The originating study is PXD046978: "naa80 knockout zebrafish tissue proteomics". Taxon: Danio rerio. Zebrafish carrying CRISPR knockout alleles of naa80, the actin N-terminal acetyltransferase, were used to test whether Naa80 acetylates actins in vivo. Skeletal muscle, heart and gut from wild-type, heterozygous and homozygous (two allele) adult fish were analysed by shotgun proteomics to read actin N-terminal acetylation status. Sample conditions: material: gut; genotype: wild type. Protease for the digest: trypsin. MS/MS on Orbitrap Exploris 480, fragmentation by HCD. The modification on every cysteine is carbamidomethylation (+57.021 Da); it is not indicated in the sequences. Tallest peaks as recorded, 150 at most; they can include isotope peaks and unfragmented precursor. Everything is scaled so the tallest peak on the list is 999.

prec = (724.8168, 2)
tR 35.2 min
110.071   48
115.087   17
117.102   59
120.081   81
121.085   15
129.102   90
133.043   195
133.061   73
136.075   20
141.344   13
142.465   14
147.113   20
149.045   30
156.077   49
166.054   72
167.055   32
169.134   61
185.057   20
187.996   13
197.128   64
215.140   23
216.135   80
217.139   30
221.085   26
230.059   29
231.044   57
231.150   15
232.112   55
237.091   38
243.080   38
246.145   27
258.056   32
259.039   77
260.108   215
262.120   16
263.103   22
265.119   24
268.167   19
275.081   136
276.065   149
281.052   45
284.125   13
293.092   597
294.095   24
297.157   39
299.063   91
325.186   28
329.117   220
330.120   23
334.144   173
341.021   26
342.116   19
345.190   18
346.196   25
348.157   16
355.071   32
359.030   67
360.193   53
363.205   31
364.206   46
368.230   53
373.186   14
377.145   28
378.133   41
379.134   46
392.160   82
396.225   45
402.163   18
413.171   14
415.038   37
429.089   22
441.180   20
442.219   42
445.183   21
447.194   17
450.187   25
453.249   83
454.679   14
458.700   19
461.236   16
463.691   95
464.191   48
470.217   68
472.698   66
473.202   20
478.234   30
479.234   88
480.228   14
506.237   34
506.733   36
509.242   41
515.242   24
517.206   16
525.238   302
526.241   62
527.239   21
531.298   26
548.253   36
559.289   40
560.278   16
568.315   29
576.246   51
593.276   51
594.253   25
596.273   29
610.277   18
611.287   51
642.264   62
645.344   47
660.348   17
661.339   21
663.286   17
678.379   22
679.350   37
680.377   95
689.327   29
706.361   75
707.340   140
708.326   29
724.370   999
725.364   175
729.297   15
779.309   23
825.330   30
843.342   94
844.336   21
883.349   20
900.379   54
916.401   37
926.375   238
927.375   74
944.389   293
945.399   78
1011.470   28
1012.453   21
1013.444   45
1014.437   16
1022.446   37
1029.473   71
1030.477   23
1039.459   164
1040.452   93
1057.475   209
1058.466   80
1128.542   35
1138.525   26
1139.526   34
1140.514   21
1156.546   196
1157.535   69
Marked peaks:
133.061 → y1 +N
293.092 → y2 +C
392.160 → y3 +V
594.253 → y11++
262.120 → b2 +FN
470.217 → b4 +AH
642.264 → b6 +GD
729.297 → b7 +S
843.342 → b8 +N
944.389 → b9 +T
472.698 → b9++
1057.475 → b10 +I
1156.546 → b11 +V
275.081 → y2-H2O
276.065 → y2-NH3
825.330 → b8-H2O
413.171 → b8-H2O++
926.375 → b9-H2O
463.691 → b9-H2O++
1039.459 → b10-H2O
1138.525 → b11-H2O
1139.526 → b11-NH3
442.219 → a4
1029.473 → a10
1128.542 → a11
110.071 → immonium H
120.081 → immonium F
133.043 → immonium C(cam)
121.085 → immonium F M+1
294.095 → y2 M+1
464.191 → b9-H2O++ M+1
473.202 → b9++ M+1
927.375 → b9-H2O M+1
945.399 → b9 M+1
1030.477 → a10 M+1
Top candidate: FNAHGDSNTIVCN (confidence 0.99)
Elemental formula: C59H89N19O22S; Mass error: +2.8 ppm; Explained intensity: 36%; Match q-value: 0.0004; From protein: Galectin (lgals2b, A0AB32TSX7); Protein positions: 52-64; Precursor neutral mass: 1447.619 Da; Peptide ends: one end was not made by the enzyme; Order not fixed by the main ion series: F1-N2, A3-H4, G5-D6